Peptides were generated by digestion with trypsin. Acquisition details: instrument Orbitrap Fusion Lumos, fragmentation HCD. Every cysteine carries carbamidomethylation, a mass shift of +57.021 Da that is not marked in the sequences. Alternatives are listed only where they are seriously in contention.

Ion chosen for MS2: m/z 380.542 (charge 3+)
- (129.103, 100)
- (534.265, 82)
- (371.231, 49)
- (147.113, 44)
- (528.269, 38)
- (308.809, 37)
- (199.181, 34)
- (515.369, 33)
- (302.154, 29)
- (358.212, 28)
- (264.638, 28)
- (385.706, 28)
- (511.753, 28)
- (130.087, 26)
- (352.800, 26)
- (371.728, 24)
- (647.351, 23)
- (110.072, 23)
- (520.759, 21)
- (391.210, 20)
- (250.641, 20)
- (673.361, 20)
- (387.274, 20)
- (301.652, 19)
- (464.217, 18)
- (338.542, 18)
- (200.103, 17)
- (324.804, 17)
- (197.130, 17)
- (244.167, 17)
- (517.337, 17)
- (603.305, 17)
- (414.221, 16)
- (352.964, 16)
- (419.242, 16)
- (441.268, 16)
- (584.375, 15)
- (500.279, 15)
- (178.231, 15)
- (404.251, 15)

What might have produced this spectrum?
AQLGPDEGKPK 0.99

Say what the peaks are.
y1 147.113 | y2 244.167 | y6 673.361 | y7²⁺ 385.706 | y8²⁺ 414.221 | b2 200.103 | y1-H2O 129.103 | y1-NH3 130.087

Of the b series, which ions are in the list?
b2.